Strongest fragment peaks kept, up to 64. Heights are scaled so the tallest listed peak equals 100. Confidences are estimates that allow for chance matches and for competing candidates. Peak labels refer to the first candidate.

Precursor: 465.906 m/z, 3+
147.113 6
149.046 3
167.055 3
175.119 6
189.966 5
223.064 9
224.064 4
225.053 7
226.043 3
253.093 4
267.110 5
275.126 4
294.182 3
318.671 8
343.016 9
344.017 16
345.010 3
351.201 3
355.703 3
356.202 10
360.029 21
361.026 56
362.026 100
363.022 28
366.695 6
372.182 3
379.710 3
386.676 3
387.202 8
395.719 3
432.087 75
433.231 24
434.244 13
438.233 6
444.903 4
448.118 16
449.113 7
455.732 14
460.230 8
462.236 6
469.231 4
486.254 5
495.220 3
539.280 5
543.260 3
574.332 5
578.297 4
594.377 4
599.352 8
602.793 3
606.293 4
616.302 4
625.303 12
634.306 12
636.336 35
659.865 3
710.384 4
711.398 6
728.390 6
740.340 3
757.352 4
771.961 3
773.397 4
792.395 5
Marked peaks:
mz,ion
147.113,y1
294.182,y2
318.671,y6 2+
351.201,y3
372.182,b6-NH3 2+
387.202,y7 2+
438.233,y4
455.732,y8 2+
460.230,p-NH3 3+
469.231,b4-NH3
486.254,b4
495.220,internal EIDH
539.280,y5
543.260,b10-NH3 2+
606.293,b5-NH3
616.302,b11-H2O 2+
625.303,b11 2+
634.306,y11 2+
636.336,y6
773.397,y7
Assignment: KEIDHHPTSGFK, high, 99%
Modified residues: none | Monoisotopic mass: 1394.6943 Da | Bonds covered: 9 of 11 | Order not fixed by the main ion series: E2-D4

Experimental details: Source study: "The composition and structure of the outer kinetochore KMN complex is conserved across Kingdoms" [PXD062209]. In terms of species, the sample is from Arabidopsis thaliana. Sample details: material: cell suspension culture; extract: GSrhino affinity purification, on-bead digest. The protein sample was treated with trypsin for digestion. Instrument: Q Exactive.